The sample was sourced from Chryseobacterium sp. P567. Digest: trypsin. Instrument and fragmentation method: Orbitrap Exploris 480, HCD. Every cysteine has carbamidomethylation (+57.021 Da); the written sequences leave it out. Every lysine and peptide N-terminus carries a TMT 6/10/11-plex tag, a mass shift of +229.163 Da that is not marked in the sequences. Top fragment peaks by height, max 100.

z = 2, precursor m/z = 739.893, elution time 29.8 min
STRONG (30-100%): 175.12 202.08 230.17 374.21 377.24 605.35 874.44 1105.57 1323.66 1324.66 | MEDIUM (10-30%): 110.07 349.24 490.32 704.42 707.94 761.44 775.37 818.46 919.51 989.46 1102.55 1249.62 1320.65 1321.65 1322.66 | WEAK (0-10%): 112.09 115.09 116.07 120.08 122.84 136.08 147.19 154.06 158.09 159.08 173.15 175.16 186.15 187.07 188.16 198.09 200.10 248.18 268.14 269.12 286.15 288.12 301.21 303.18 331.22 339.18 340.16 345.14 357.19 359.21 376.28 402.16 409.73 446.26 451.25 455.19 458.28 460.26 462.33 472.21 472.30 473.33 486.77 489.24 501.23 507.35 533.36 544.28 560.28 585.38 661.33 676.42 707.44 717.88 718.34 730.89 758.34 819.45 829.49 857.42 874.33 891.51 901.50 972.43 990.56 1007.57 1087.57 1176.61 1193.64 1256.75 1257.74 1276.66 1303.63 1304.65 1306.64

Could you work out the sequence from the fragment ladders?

The precursor's neutral mass is 1477.771 Da, given m/z 739.893 and charge 2+.

y ions, from the C-terminus, starting at water plus a proton (19.018):
y1 175.12: +156.10 = R
y2 303.18: +128.06 = Q
y3 374.21: +71.03 = A
y4 489.24: +115.03 = D
y5 560.28: +71.04 = A
y6 661.33: +101.05 = T
y7 718.34: +57.01 = G
y8 775.37: +57.03 = G
y9 874.44: +99.07 = V
y10 989.46: +115.02 = D
y11 1102.55: +113.09 = L/I
Taking the last y ion from MH+ leaves 376.23 = F with the terminal +229.16

Take a proton (1.007) as the start and read the b series from the N-terminus:
b1 377.24: +376.23 = F with the terminal +229.16
b2 490.32: +113.08 = L/I
b3 605.35: +115.03 = D
b4 704.42: +99.07 = V
b5 761.44: +57.02 = G
b6 818.46: +57.02 = G
b7 919.51: +101.05 = T
b ion 1105.57: +186.06 = perhaps W, or A + D, or E + G (order unknown)
b ion 1176.61: +71.04 = A
Interval from the last b ion to the full peptide (MH+ less H2O): 284.16 = perhaps Q + R (order unknown)

Match = FLDVGGTADAQR, mass (calc.) = 1477.773 Da. The masses do not tell L from I, so that choice is not read from the ladders.

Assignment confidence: 0.99
Assignments: 112.09 (imm R-17); 120.08 (imm F); 158.09 (y1-17); 159.08 (GT internal); 175.12 (y1); 187.07 (AD internal); 200.10 (AQ internal); 230.17 (whole tag); 286.15 (y2-17); 288.12 (TAD internal); 303.18 (y2); 345.14 (GTAD internal); 349.24 (a1); 357.19 (y3-17); 374.21 (y3); 377.24 (b1); 462.33 (a2); 472.21 (y4-17); 489.24 (y4); 490.32 (b2); 560.28 (y5); 605.35 (b3); 661.33 (y6); 676.42 (a4); 704.42 (b4); 718.34 (y7); 730.89 (prec-18(2+)); 758.34 (y8-17); 761.44 (b5); 775.37 (y8); 818.46 (b6); 874.44 (y9); 891.51 (a7); 901.50 (b7-18); 919.51 (b7); 972.43 (y10-17); 989.46 (y10); 1102.55 (y11); 1105.57 (b9); 1176.61 (b10)